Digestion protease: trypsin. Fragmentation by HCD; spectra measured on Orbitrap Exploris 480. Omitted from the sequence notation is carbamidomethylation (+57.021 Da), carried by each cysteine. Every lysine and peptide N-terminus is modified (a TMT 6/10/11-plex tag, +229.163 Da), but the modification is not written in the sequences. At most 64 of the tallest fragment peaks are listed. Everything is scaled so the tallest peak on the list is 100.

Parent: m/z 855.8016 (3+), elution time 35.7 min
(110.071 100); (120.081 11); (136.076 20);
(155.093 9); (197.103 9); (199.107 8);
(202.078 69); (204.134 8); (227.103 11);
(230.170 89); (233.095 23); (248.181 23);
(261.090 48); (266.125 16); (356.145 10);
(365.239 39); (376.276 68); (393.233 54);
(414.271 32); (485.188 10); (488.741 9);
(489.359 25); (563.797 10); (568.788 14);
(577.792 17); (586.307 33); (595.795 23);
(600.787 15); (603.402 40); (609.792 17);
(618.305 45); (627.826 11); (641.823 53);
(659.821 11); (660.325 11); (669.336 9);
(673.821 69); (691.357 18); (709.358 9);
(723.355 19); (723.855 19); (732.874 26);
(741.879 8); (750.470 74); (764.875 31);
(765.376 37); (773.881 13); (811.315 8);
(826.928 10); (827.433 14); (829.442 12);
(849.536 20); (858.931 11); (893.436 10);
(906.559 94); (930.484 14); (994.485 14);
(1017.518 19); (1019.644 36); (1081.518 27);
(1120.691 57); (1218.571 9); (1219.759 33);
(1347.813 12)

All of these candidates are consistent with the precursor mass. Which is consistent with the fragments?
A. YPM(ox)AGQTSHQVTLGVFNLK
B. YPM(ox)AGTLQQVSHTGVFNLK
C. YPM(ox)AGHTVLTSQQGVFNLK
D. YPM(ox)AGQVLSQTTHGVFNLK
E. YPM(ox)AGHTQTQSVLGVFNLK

Select A (YPM(ox)AGQTSHQVTLGVFNLK). The matched b and y ions number 21 for A, 9 for B, 9 for C, 10 for D and 11 for E.

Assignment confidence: 99%
Peaks accounted for: {"110.071": "imm(H)", "120.081": "imm(F)", "136.076": "imm(Y)", "230.170": "intact tag", "266.125": "HQ internal", "365.239": "a1", "376.276": "y1", "393.233": "b1", "489.359": "y2", "600.787": "b9-H2O 2+", "603.402": "y3", "609.792": "b9 2+", "673.821": "b10 2+", "723.355": "b11 2+", "723.855": "b11 2+ isotope", "750.470": "y4", "764.875": "b12-H2O 2+", "765.376": "b5", "773.881": "b12 2+", "829.442": "b6-CH4SO", "849.536": "y5", "858.931": "b14 2+", "893.436": "b6", "906.559": "y6", "930.484": "b7-CH4SO", "994.485": "b7", "1017.518": "b8-CH4SO", "1019.644": "y7", "1081.518": "b8", "1120.691": "y8", "1218.571": "b9", "1219.759": "y9", "1347.813": "y10"}